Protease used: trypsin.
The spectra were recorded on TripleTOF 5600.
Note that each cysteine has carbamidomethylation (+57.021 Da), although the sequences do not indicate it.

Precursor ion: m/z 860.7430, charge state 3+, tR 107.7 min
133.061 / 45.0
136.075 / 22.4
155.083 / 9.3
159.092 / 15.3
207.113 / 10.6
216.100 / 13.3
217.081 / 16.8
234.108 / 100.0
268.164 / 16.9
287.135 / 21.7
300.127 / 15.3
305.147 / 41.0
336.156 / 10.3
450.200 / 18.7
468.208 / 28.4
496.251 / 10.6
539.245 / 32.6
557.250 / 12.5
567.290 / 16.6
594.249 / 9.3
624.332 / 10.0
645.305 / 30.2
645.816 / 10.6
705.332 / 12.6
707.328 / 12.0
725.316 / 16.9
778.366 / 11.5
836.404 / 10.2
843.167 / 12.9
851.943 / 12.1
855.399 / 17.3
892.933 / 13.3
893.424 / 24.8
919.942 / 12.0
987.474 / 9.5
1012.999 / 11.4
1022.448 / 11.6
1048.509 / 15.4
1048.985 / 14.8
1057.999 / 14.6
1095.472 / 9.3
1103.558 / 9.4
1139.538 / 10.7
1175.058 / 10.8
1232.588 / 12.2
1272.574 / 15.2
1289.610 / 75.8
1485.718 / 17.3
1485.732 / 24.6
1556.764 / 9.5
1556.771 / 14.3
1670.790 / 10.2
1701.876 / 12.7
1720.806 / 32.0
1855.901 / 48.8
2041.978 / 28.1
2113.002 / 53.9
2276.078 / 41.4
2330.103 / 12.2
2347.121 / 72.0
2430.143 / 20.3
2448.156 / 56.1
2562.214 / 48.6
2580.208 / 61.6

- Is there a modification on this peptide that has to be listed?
  No modification to report.

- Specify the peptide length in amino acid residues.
  24 residues long.

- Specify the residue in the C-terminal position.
  N (asparagine).

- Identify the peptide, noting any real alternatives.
  GPLENLNDHLADPVANNAWAYATN
Certainty: 99%
Competing matches: nothing close

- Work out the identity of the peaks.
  [(133.061, "y1"), (234.108, "y2"), (305.147, "y3"), (468.208, "y4"), (539.245, "y5"), (725.316, "y6"), (1095.472, "y10"), (155.083, "b2"), (268.164, "b3"), (624.332, "b6"), (1103.558, "b10"), (1289.610, "b12"), (645.305, "b12^2"), (1485.732, "b14"), (1556.771, "b15"), (1670.790, "b16"), (892.933, "b17^2"), (1855.901, "b18"), (2041.978, "b19"), (2113.002, "b20"), (2276.078, "b21"), (2347.121, "b22"), (2448.156, "b23"), (216.100, "y2-H2O"), (217.081, "y2-NH3"), (287.135, "y3-H2O"), (450.200, "y4-H2O"), (707.328, "y6-H2O"), (778.366, "y7-H2O"), (855.399, "y16-H2O^2"), (1272.574, "b12-NH3"), (919.942, "b18-NH3^2"), (1048.509, "b20-NH3^2"), (2330.103, "b22-NH3"), (2430.143, "b23-H2O"), (2580.208, "parent"), (300.127, "int ANN"), (336.156, "int YAT"), (496.251, "int PVANN"), (567.290, "int PVANNA"), (136.075, "Y immonium"), (159.092, "W immonium")]

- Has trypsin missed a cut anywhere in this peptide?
  None.